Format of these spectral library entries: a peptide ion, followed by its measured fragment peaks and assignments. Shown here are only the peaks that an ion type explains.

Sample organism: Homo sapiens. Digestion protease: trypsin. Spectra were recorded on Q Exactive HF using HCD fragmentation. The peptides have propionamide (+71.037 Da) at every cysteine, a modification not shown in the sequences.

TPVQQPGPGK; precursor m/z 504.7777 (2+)
70.0659 999 imm(P)
72.0815 658 imm(V)
74.0607 255 a1
84.0450 238 imm(Q-NH3)
84.0813 936 imm(K-NH3)
101.0714 153 imm(Q)
101.1078 38 imm(K)
129.1024 762 y1-H2O
130.0865 186 y1-NH3
147.1127 310 y1
171.1127 305 a2
199.1080 355 b2
204.1342 50 y2
228.1339 112 y5++
280.1665 35 b3-H2O
283.1765 54 y3-H2O
298.1761 174 b3
301.1873 150 y3
325.1875 47 internal PVQ
358.2079 86 y4
426.2363 114 b4
445.7421 37 y9-NH3++
454.2534 828 y9++
554.2936 46 b5
566.2941 165 y6-NH3
583.3166 49 y6
711.3778 287 y7
810.4459 203 y8
Chance of being right: 99%

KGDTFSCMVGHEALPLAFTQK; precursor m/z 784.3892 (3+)
167.0921 90 internal GH-CO
183.1481 86 internal LP-CO
186.1227 47 b2
195.0871 52 internal GH
211.1430 130 internal LP
230.1130 101 internal TQ
257.1596 88 y2-H2O
258.1428 150 y2-NH3
267.1084 50 internal HE
275.1695 112 y2
282.1799 155 internal ALP
301.1490 100 b3
324.1281 60 internal GHE
376.2174 265 y3
395.1655 76 internal GHEA
402.7326 65 y7++
523.2859 148 y4
530.2962 50 internal PLAFT
549.2626 48 b5
594.3246 177 y5
617.7657 236 b11++
627.8420 80 y11++
636.3007 57 b6
656.3552 56 y12++
658.3573 60 internal PLAFTQ
673.2858 54 b12-H2O++
682.2886 553 b12++
707.4071 59 y6
708.8017 75 b13-H2O++
709.3036 87 b13-NH3++
717.8082 654 b13++
765.3430 48 b14-H2O++
765.8353 74 b14-NH3++
774.3495 396 b14++
778.7126 147 prec-NH3+++
786.4423 48 y7-H2O
804.4639 999 y7
810.3436 105 b7
822.8768 48 b15++
879.4208 152 b16++
901.9492 50 y16++
906.4199 26 b17-NH3++
914.9437 149 b17++
917.5355 118 y8
941.3722 107 b8
975.4727 26 y17++
975.9821 48 y17++ isotope
988.5879 260 y9
1029.9941 52 b19-H2O++
1040.4491 203 b9
1079.4504 52 b10-H2O
1097.4729 291 b10
1112.0323 103 y20++
1117.6207 244 y10
1254.6810 28 y11
1311.6970 139 y12
1547.6932 163 b14
Chance of being right: 99%

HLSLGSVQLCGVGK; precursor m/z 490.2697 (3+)
110.0713 458 imm(H)
129.1020 509 y1-H2O
130.0860 211 y1-NH3
147.1124 276 y1
173.1282 105 internal LS-CO
186.1231 152 y2-H2O
187.1076 136 y2-NH3
201.1231 64 internal LS
204.1337 638 y2
214.1544 33 internal QL-CO
223.1545 282 a2
228.1335 82 internal VQ
232.0739 89 internal CG
242.1481 32 internal QL
251.1492 640 b2
260.1430 31 internal LC-CO
288.1366 80 internal LC
289.1572 100 b6-H2O++
303.2021 110 y3
320.1703 30 b3-H2O
331.1411 163 internal CGV
338.1797 216 b3
345.1562 136 internal LCG
360.2232 521 y4
388.1642 42 internal CGVG
433.2543 84 b4-H2O
444.2255 37 internal LCGV
451.2651 131 b4
508.2875 322 b5
534.2691 968 y5
567.3249 127 a6
577.3074 999 b6-H2O
595.3186 972 b6
647.3517 792 y6
676.3759 264 b7-H2O
694.3873 207 b7
758.3845 619 y7-NH3
775.4094 312 y7
804.4393 52 b8-H2O
822.4443 230 b8
Chance of being right: 99%

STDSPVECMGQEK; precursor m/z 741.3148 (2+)
102.0556 56 imm(E)
129.1018 349 y1-H2O
130.0854 113 y1-NH3
147.1122 410 y1
161.0915 376 a2
169.1329 337 internal PV-CO
171.0760 403 b2-H2O
185.0915 80 internal SP
189.0862 561 b2
197.1278 110 internal PV
203.0652 253 internal DS
258.1447 70 y2-H2O
284.1596 83 internal SPV
286.1024 345 b3-H2O
304.1140 325 b3
326.1710 76 internal PVE
373.1316 106 b4-H2O
391.1434 267 b4
461.2325 383 y4
546.2446 643 y9++
592.2706 335 y5
766.3182 559 y6
895.3575 716 y7
994.4188 295 y8
1091.4845 999 y9
1178.5034 234 y10
1293.5404 128 y11
Chance of being right: 99%

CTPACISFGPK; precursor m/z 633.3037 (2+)
101.1075 30 imm(K)
120.0804 152 imm(F)
129.1018 696 y1-H2O
130.0859 103 y1-NH3
147.0580 417 a1
147.1119 193 y1
244.1651 58 y2
248.1052 535 a2
276.0998 202 b2
301.1862 87 y3
343.1422 96 internal PAC
359.1723 201 internal ACI
448.2526 126 y4
456.2250 64 internal PACI
495.7554 543 y9++
535.2869 238 y5
648.3690 123 y6
822.4117 379 y7
893.4503 290 y8
990.5028 999 y9
Chance of being right: 99%

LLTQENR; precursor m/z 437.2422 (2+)
74.0606 53 imm(T)
84.0450 47 imm(E-H2O)
86.0969 999 imm(L/I)
112.0872 12 imm(R-NH3)
158.0926 18 y1-NH3
175.1188 87 y1
187.1443 18 internal LT-CO
199.1804 515 a2
212.1032 10 internal TQ-H2O
215.1408 15 internal LT
227.1750 150 b2
230.1135 34 internal TQ
289.1611 81 y2
315.1523 18 y5-H2O++
315.6460 19 y5-NH3++
324.1601 33 y5++
371.6954 89 y6-H2O++
418.2044 89 y3
428.2361 54 prec-H2O++
529.2385 23 y4-NH3
546.2624 98 y4
629.2966 12 y5-H2O
647.3104 391 y5
760.3881 42 y6
Chance of being right: 99%